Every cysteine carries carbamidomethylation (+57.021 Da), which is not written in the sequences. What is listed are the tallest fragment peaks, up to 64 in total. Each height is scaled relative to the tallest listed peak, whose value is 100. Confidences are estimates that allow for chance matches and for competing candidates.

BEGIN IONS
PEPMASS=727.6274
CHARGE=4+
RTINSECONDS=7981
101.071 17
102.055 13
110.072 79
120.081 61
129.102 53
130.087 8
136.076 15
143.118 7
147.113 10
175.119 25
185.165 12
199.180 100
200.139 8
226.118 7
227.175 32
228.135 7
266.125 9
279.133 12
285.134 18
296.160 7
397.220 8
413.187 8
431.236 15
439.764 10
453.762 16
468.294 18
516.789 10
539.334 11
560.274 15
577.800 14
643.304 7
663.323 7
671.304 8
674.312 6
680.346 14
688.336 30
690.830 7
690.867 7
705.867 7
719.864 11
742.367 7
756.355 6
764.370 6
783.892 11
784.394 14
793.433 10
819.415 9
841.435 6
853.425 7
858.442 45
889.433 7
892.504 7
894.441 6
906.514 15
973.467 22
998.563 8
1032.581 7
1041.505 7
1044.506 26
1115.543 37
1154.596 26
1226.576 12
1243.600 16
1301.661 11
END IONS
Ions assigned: 101.071 imm Q; 102.055 imm E; 110.072 imm H; 120.081 imm F; 175.119 y1; 199.180 a2; 227.175 b2; 266.125 internal HQ; 285.134 internal FH; 431.236 y3; 453.762 b8(2+); 560.274 y4; 671.304 y5-17; 688.336 y5; 690.830 y12(2+); 764.370 y13(2+); 784.394 y6-17; 858.442 y7; 894.441 y23(3+); 906.514 b8; 973.467 y8; 1044.506 y9; 1115.543 y10; 1226.576 y11-17; 1243.600 y11
First choice: LIISDRAHIVFDFHQAADGIQEQQR
Reliability: 99%
PTMs: none
Formula: C128H199N39O39
Calculated mass: 2906.4787 Da
Mass error: +0.6 ppm
Share of listed intensity explained: 61%
From protein: Adenylosuccinate synthetase isozyme 2 (ADSS2, P30520)
Position in protein: 127-151
Species: Homo sapiens
Precursor neutral mass: 2906.480 Da
Stretches of unproven order: I3-H8, I9-D12, G19-I20

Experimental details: This sample is of Homo sapiens origin. Proteolysis: trypsin. How were the ions fragmented? By HCD.